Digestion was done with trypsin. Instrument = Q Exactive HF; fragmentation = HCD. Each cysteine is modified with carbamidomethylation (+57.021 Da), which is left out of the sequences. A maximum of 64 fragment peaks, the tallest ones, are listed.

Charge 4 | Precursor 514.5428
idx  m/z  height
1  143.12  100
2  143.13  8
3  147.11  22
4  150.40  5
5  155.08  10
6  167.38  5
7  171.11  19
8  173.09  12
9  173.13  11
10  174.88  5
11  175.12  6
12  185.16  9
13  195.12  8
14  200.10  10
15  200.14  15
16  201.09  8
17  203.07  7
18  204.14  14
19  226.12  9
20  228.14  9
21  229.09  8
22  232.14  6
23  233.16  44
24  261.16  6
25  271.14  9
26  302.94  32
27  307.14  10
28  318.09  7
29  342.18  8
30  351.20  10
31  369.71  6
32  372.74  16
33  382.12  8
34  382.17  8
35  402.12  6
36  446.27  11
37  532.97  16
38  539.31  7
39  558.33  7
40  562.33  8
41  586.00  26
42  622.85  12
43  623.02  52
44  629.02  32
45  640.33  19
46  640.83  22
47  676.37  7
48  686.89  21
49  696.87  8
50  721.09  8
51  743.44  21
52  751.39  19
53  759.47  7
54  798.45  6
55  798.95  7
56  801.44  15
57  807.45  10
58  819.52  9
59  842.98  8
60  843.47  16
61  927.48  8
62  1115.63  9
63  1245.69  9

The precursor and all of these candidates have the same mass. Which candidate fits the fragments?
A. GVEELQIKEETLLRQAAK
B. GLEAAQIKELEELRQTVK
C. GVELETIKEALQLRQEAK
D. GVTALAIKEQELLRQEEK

Option B. How many b and y ions does each candidate match? 1 for A, 13 for B, 1 for C and 2 for D.

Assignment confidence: 99%
Annotation: 143.12 a2+; 147.11 y1+; 171.11 b2+; 271.14 AAQ internal; 372.74 y6++; 558.33 y9++; 562.33 y14+++; 586.00 y15+++; 622.85 y10++; 629.02 y16+++; 686.89 y11++; 743.44 y12++; 798.45 y13-H2O++; 798.95 y13-NH3++; 807.45 y13++; 842.98 y14++; 843.47 y14++ 13C; 1115.63 y9+